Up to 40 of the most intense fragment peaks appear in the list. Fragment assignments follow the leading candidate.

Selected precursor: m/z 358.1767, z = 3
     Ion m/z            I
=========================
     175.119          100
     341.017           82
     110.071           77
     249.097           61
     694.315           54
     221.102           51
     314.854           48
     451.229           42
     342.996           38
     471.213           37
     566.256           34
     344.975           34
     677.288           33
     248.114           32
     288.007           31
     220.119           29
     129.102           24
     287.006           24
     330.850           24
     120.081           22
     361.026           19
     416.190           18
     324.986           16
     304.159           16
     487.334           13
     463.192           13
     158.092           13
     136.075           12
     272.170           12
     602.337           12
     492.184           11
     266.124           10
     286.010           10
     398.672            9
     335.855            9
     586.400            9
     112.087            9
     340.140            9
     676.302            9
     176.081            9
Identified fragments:
175.12 y1 +R
304.16 y2 +E
451.23 y3 +F
566.26 y4 +D
694.32 y5 +Q
416.19 y6^2 +H
158.09 y1-17
676.30 y5-18
677.29 y5-17
471.21 y7-18^2
266.12 internal QH
110.07 imm(H)
112.09 imm(R-17)
120.08 imm(F)
Best hit: IQHQDFER, firm
Matched intensity: 42%
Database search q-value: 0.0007
Neutral mass: 1071.508 Da

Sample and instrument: Proteins were cut into peptides with trypsin. For these measurements the instrument was Q Exactive HF and fragmentation was done by HCD.